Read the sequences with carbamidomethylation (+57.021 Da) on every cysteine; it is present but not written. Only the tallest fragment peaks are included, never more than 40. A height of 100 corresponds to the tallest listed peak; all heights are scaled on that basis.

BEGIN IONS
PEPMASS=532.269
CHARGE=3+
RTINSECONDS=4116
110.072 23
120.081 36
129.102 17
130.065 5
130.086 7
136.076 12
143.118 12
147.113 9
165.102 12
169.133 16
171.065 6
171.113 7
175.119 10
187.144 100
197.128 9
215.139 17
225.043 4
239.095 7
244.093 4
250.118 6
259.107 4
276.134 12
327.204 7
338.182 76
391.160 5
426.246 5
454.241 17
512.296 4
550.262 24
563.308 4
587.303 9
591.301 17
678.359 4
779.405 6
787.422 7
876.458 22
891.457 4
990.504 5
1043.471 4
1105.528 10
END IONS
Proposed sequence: TLFQDNPTKPDYR
Confidence: 0.99
Alternatives: none
PTMs: none
Calculated monoisotopic mass: 1593.7787 Da
Bonds covered: 9 of 12
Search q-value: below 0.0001
Observed mass: 1593.785 Da
Order taken from the database: T1-L2, F3-Q4, P10-D11
Identified fragments:
y1: 175.119
y2: 338.182
y4: 550.262
y5: 678.359
y6: 779.405
y7: 876.458
y8: 990.504
y9: 1105.528
b2: 215.139
b2-H2O: 197.128
a2: 187.144
internal-QD: 244.093
internal-FQ: 276.134
internal-PTK: 327.204
internal-FQD: 391.160
imm. F: 120.081
imm. Y: 136.076

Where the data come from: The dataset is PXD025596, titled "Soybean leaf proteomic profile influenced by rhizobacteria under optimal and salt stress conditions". Origin (species): Glycine max. Sample details: material: leaf; setting: growth chamber, vermiculite; time: 28 days after planting. The digest was prepared with trypsin. Instrument for these spectra: Q Exactive HF.